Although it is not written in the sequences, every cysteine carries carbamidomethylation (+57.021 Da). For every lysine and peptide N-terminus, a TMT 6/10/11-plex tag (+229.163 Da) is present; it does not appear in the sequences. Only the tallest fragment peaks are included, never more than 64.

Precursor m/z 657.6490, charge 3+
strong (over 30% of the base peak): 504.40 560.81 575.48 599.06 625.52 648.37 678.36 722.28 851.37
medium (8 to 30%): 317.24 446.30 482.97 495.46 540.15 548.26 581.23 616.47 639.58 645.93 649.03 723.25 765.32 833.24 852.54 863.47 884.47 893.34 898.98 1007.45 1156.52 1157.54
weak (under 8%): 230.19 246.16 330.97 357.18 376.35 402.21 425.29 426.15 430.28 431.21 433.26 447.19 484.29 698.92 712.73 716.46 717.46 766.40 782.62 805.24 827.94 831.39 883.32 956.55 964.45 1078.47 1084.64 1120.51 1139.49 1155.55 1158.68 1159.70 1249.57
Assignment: M(+15.99)ETASQNLEFEEAAR
Reliability: 99%
Precursor error: -0.1 ppm | Backbone bonds with an ion: 11 of 14 | Protein match: UvrABC system protein C (uvrC, P0A8G2) | Location: 214-228 | Protein's organism: Escherichia coli | Neutral mass: 1969.925 Da | Order taken from the database: M1-A4
Interpreted peaks: 246.16 -> y_2 | 317.24 -> y_3 | 446.30 -> y_4 | 447.19 -> y_4 isotope | 482.97 -> y_8²⁺ | 495.46 -> b_7-H2O²⁺ | 504.40 -> b_7²⁺ | 540.15 -> y_9²⁺ | 560.81 -> b_8²⁺ | 575.48 -> y_5 | 616.47 -> b_9-H2O²⁺ | 625.52 -> b_9²⁺ | 678.36 -> b_4 | 698.92 -> b_10²⁺ | 722.28 -> y_6 | 723.25 -> y_6 isotope | 765.32 -> b_5 | 766.40 -> b_5 isotope | 827.94 -> b_12²⁺ | 851.37 -> y_7 | 852.54 -> y_7 isotope | 863.47 -> b_13²⁺ | 893.34 -> b_6 | 898.98 -> b_14²⁺ | 964.45 -> y_8 | 1007.45 -> b_7 | 1078.47 -> y_9 | 1120.51 -> b_8 | 1249.57 -> b_9

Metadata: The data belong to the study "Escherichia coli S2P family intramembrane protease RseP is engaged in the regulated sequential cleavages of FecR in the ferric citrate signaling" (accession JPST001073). Sample organism: Escherichia coli. Experimental condition: strain: K-12 ΔrseA ΔrseP (KK377); material: cells; extract: membrane fraction; medium: L broth with 0.4% glucose, 1 mM IPTG, 1 mM cAMP; time: mid-log phase; method: TMT 6-plex, SPS-MS3, Orbitrap Fusion Lumos, CID ion trap MS2; tmt channels: RseP wild type and RseP(E23Q) mutant, 3 replicates each. Cleaved with trypsin. Fragment m/z values are accurate only to about 0.5.